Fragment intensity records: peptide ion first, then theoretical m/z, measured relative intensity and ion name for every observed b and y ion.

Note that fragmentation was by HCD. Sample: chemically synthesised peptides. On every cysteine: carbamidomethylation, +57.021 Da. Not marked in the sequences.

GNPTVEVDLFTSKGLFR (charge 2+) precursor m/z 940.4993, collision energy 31
(172.072,9) (b2+)
(175.119,11) (y1+)
(269.124,5) (b3+)
(322.187,7) (y2+)
(370.172,16) (b4+)
(435.271,3) (y3+)
(469.241,9) (b5+)
(492.293,20) (y4+)
(598.283,12) (b6+)
(620.388,8) (y5+)
(641.861,7) (y11++)
(697.352,8) (b7+)
(706.383,12) (y12++)
(707.420,19) (y6+)
(755.917,15) (y13++)
(806.441,6) (y14++)
(808.468,34) (y7+)
(812.378,2) (b8+)
(854.967,100) (y15++)
(911.989,2) (y16++)
(925.463,2) (b9+)
(955.536,54) (y8+)
(1068.620,42) (y9+)
(1183.647,81) (y10+)
(1282.715,52) (y11+)
(1411.758,74) (y12+)
(1510.826,23) (y13+)
(1611.874,6) (y14+)

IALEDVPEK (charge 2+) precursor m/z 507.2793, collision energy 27
(147.113,3) (y1+)
(185.128,71) (b2+)
(276.155,1) (y2+)
(298.213,7) (b3+)
(373.208,47) (y3+)
(415.219,24) (y7++)
(427.255,2) (b4+)
(450.737,2) (y8++)
(472.277,15) (y4+)
(542.282,2) (b5+)
(587.304,23) (y5+)
(641.350,2) (b6+)
(716.346,41) (y6+)
(829.430,100) (y7+)
(900.467,54) (y8+)

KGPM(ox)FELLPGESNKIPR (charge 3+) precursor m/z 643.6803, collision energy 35
(175.119,9) (y1+)
(272.172,40) (y2+)
(314.200,3) (y5++)
(353.665,7) (b6++)
(357.716,8) (y6++)
(385.256,20) (y3+)
(422.238,4) (y7++)
(430.212,4) (b4+)
(450.749,13) (y8++)
(499.275,100) (y9++)
(513.351,15) (y4+)
(555.817,5) (y10++)
(577.280,10) (b5+)
(627.394,13) (y5+)
(706.323,33) (b6+)
(714.426,33) (y6+)
(819.407,45) (b7+)
(843.468,11) (y7+)
(900.490,39) (y8+)
(932.491,20) (b8+)
(997.543,96) (y9+)
(1110.627,4) (y10+)
(1223.711,2) (y11+)

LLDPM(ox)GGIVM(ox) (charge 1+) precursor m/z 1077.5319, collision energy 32
(166.053,13) (y1+)
(227.175,3) (b2+)
(265.122,28) (y2+)
(342.202,9) (b3+)
(378.206,4) (y3+)
(435.227,5) (y4+)
(439.255,4) (b4+)
(492.249,13) (y5+)
(586.291,10) (b5+)
(639.284,9) (y6+)
(643.312,11) (b6+)
(700.333,65) (b7+)
(736.337,100) (y7+)
(813.417,64) (b8+)
(851.364,13) (y8+)
(912.486,23) (b9+)
(964.448,3) (y9+)

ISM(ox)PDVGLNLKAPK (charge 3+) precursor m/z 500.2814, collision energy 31
(147.113,7) (y1+)
(201.123,11) (b2+)
(244.166,31) (y2+)
(315.203,15) (y3+)
(335.716,2) (y6++)
(348.159,3) (b3+)
(420.769,6) (y8++)
(443.298,8) (y4+)
(470.303,15) (y9++)
(527.816,5) (y10++)
(556.382,5) (y5+)
(576.343,100) (y11++)
(649.860,8) (y12++)
(670.425,12) (y6+)
(693.376,10) (y13++)
(716.328,3) (b7+)
(783.509,4) (y7+)
(840.530,25) (y8+)
(939.599,13) (y9+)
(1054.625,8) (y10+)
(1151.678,17) (y11+)

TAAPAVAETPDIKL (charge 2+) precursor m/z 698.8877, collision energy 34
(173.092,100) (b2+)
(244.129,23) (b3+)
(260.197,43) (y2+)
(341.182,6) (b4+)
(373.281,25) (y3+)
(412.219,6) (b5+)
(488.308,2) (y4+)
(493.282,4) (y9++)
(511.287,4) (b6+)
(577.327,13) (y11++)
(585.361,35) (y5+)
(686.408,15) (y6+)
(815.451,8) (y7+)
(886.488,29) (y8+)
(985.556,17) (y9+)
(1056.594,12) (y10+)
(1153.646,18) (y11+)
(1224.683,3) (y12+)

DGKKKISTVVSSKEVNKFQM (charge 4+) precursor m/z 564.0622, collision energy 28
(150.058,50) (y1+)
(479.290,75) (b9++)
(496.619,25) (b14+++)
(528.824,50) (b10++)
(529.642,25) (b15+++)
(599.300,50) (y10++)
(648.834,100) (y11++)
(659.377,25) (b18+++)
(667.323,25) (y5+)
(698.369,50) (y12++)
(766.392,25) (y6+)

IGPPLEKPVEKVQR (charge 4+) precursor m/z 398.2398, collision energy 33
(171.113,9) (b2+)
(175.119,10) (y1+)
(265.674,2) (y4++)
(285.840,6) (y7+++)
(303.178,9) (y2+)
(330.195,2) (y5++)
(365.218,2) (b4+)
(379.730,4) (y6++)
(402.246,15) (y3+)
(409.247,2) (y10+++)
(428.256,26) (y7++)
(441.598,23) (y11+++)
(473.949,20) (y12+++)
(492.303,19) (y8++)
(530.341,17) (y4+)
(556.825,12) (y9++)
(613.367,20) (y10++)
(659.383,21) (y5+)
(661.893,88) (y11++)
(758.452,9) (y6+)
(855.505,100) (y7+)
(983.600,11) (y8+)
(1112.642,11) (y9+)
(1225.726,2) (y10+)